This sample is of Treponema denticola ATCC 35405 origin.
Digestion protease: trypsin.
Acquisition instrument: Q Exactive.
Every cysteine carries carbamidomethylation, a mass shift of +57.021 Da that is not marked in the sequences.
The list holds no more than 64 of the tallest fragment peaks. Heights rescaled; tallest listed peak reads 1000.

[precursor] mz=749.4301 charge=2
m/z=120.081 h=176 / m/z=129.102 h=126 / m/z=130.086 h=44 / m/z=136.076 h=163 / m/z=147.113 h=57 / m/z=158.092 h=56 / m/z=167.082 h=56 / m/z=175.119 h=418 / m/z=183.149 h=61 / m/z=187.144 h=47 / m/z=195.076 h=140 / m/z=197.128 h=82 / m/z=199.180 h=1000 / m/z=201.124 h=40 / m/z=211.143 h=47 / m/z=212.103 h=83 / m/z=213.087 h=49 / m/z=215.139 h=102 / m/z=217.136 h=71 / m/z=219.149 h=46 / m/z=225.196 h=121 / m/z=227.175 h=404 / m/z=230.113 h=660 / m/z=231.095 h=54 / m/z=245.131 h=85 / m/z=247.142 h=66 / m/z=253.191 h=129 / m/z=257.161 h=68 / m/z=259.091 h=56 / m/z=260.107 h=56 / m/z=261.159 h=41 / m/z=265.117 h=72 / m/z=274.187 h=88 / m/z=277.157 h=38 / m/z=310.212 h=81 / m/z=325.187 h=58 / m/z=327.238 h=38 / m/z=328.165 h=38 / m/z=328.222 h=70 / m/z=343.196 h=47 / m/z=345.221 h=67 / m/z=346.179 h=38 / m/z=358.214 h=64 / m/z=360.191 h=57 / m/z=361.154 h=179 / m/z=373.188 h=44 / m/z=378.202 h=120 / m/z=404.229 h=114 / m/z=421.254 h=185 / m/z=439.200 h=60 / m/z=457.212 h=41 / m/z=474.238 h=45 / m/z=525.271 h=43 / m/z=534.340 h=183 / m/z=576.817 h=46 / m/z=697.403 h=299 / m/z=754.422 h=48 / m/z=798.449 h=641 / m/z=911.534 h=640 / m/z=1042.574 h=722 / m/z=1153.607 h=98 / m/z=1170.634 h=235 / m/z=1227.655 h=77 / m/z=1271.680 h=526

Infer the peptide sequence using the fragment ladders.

Converting the precursor at m/z 749.4301 (2+) to neutral mass gives 1496.846 Da.

y series from the C-terminal end, starting value H2O + H+ (19.018):
y1 175.119: +156.101 = R
y2 274.187: +99.068 = V
y3 421.254: +147.067 = F
y4 534.340: +113.086 = L/I
y5 697.403: +163.063 = Y
y6 798.449: +101.046 = T
y7 911.534: +113.085 = L/I
y8 1042.574: +131.040 = M
y9 1170.634: +128.060 = Q
y10 1271.680: +101.046 = T
Delta mass, final y ion to intact peptide (MH+): 226.17 = a mass that would fit L/I + L/I

Beginning at a proton (1.007), read the b ions from the N-terminus:
b2 227.175: +226.168 = a mass that would fit L/I + L/I
b3 328.222: +101.047 = T

Partial sequence: <226.168>TQMLTYLFVR. I and L are not distinguished.

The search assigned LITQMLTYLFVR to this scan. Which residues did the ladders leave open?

LI weighs 226.168, for the gap of 226.168.
The whole peptide comes to 1496.843 Da, against 1496.846 measured.

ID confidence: very high
What each peak is: 175.119 -> y1; 274.187 -> y2; 421.254 -> y3; 534.340 -> y4; 697.403 -> y5; 798.449 -> y6; 911.534 -> y7; 1042.574 -> y8; 1170.634 -> y9; 1271.680 -> y10; 227.175 -> b2; 328.222 -> b3; 158.092 -> y1-NH3; 257.161 -> y2-NH3; 404.229 -> y3-NH3; 1153.607 -> y9-NH3; 576.817 -> y9-H2O 2+; 310.212 -> b3-H2O; 199.180 -> a2; 187.144 -> int IT-CO; 197.128 -> int IT-H2O; 212.103 -> int TQ-H2O; 215.139 -> int IT; 217.136 -> int ML-CO; 219.149 -> int FV-CO; 230.113 -> int TQ; 245.131 -> int ML; 247.142 -> int FV; 260.107 -> int QM; 261.159 -> int LF; 265.117 -> int TY; 277.157 -> int YL; 325.187 -> int ITQ-H2O; 343.196 -> int ITQ; 346.179 -> int MLT; 360.191 -> int LTY-H2O; 361.154 -> int TQM; 373.188 -> int QML; 378.202 -> int LTY; 474.238 -> int ITQM; 525.271 -> int TYLF; 120.081 -> imm. F; 136.076 -> imm. Y